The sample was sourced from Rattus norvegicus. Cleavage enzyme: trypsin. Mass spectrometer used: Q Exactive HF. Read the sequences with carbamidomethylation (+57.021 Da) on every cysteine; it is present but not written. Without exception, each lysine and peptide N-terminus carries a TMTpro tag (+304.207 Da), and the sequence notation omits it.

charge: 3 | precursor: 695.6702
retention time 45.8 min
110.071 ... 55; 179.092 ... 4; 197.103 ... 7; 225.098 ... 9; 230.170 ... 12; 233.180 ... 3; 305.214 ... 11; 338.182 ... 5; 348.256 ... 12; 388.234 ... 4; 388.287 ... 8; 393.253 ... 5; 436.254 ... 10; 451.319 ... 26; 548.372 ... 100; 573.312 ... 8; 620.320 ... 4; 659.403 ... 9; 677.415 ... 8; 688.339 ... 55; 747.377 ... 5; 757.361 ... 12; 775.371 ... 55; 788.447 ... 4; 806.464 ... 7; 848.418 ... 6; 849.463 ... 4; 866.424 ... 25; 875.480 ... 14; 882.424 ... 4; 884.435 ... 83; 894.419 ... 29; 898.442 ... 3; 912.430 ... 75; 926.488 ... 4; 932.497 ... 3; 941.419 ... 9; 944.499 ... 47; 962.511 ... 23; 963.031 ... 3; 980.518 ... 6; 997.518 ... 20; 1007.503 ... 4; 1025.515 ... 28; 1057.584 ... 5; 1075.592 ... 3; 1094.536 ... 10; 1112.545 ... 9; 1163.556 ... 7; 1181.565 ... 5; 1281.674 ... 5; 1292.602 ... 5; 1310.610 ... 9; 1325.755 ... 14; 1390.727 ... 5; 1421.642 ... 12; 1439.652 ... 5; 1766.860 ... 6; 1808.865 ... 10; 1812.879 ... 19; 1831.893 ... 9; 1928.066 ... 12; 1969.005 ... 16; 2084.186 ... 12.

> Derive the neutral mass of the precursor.
(m/z − 1.00728) × 3 = 2083.989 Da.

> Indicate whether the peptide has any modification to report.
Yes, the peptide is modified: phosphorylation on S8.

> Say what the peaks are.
451.319 = y1; 548.372 = y2; 677.415 = y3; 806.464 = y4; 436.254 = b1; 573.312 = b2; 688.339 = b3; 775.371 = b4; 912.430 = b5; 1025.515 = b6; 1112.545 = b7; 659.403 = y3-H2O; 788.447 = y4-H2O; 875.480 = y5-H3PO4; 962.511 = y6-H3PO4; 1075.592 = y7-H3PO4; 757.361 = b4-H2O; 894.419 = b5-H2O; 1007.503 = b6-H2O; 1094.536 = b7-H2O; 1181.565 = b8-H3PO4; 1439.652 = b10-H3PO4; 747.377 = a4; 884.435 = a5; 997.518 = a6; 197.103 = internal SH-CO; 225.098 = internal SH; 338.182 = internal SHL; 110.071 = H immonium; 305.214 = whole tag

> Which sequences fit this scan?
1) MHDSHLSS(ph)EEPK | 98%

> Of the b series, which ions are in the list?
b1, b2, b3, b4, b5, b6 and b7.

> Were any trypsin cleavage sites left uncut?
No missed sites.

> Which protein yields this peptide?
Excitatory amino acid transporter 2 (Slc1a2, P31596), residues 18 to 29 (other genes whose proteins hold it: 4).

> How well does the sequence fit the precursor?
The m/z should be 695.6704 in theory, so the error is -0.4 ppm.